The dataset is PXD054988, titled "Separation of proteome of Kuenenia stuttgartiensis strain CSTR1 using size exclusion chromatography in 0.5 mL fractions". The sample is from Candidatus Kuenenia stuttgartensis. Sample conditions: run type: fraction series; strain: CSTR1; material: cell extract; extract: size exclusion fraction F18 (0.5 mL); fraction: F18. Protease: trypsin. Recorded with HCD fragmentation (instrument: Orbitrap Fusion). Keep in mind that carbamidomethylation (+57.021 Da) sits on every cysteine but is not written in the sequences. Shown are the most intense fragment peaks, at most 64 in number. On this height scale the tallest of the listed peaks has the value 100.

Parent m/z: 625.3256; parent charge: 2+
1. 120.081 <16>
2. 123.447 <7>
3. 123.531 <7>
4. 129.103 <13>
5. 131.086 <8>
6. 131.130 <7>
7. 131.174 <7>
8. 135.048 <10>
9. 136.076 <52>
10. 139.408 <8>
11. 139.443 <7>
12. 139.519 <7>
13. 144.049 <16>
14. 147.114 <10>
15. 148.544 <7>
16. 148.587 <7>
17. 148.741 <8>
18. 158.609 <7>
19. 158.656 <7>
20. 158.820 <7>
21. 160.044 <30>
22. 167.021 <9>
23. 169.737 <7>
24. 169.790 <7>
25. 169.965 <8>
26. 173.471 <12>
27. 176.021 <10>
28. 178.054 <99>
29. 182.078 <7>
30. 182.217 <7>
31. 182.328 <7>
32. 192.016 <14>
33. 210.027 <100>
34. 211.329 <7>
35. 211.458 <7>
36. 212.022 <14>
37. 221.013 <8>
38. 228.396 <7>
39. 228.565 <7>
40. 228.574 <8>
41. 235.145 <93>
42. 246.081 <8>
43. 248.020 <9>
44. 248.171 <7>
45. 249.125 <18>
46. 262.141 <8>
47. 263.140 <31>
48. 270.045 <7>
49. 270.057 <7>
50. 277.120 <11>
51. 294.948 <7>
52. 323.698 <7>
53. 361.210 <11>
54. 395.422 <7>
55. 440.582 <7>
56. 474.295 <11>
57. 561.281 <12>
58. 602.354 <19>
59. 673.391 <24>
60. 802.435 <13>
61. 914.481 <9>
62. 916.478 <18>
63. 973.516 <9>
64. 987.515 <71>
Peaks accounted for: 147.114 y1, 262.141 y2, 361.210 y3, 474.295 y4, 602.354 y6, 673.391 y7, 802.435 y8, 916.478 y9, 987.515 y10, 263.140 b2, 129.103 y1-H2O, 235.145 a2, 136.076 immonium Y
Best match: YVANEAGAIVDK
Certainty: 0.99
Mods: none; Intensity explained: 37%; Protein: Cytochrome c (KsCSTR_05410, Q1Q048); Protein positions: 67-78; Taxon: Kuenenia stuttgartiensis; Measured neutral mass: 1248.637 Da; Order not fixed by the main ion series: Y1-V2, G7-A8